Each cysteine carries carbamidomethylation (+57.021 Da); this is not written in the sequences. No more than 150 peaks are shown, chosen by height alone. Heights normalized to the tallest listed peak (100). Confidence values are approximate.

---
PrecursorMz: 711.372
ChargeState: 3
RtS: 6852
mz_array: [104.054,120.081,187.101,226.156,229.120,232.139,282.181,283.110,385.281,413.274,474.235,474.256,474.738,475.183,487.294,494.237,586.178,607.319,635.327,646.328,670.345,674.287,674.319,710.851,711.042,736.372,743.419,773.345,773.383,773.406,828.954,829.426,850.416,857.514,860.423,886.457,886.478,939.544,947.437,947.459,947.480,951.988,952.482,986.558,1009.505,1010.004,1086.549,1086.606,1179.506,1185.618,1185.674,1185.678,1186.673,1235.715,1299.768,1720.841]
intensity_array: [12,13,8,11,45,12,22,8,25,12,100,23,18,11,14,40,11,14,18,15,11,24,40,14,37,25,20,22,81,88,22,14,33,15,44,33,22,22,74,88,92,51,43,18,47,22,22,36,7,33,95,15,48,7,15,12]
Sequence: VSLIPKEDGFVPNELFDGR
Conf.: strong
Other contenders: none found
PTMs: none
Elemental formula: C97H150N24O30
Monoisotopic mass: 2131.0950 Da
Explained intensity: 39%
From protein: ATP binding cassette subfamily B MDR TAP (D915_007681, A0A4E0R4E4)
Protein positions: 984-1002
Protein's organism: Fasciola hepatica
Residues whose order the peaks leave open: V1-I4, P5-F10, F16-D17, G18-R19
Marked peaks: 120.081 F immonium, 232.139 y2, 282.181 b3-H2O, 385.281 a4, 413.274 b4, 474.235 y8²⁺, 474.738 y8²⁺ iso1, 494.237 y4, 607.319 y5, 674.319 y12-H2O²⁺, 736.372 y6, 850.416 y7, 860.423 y15²⁺, 947.459 y8, 1086.606 b10, 1185.674 b11, 1186.673 b11 iso1

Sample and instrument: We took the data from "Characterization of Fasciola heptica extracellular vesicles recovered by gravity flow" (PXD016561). The sample was taken from Fasciola hepatica. Sample conditions: material: extracellular vesicles from excretory-secretory products; time: adult stage, 5 h culture; extract: gravity flow dialysis isolation. Digestion enzyme: trypsin.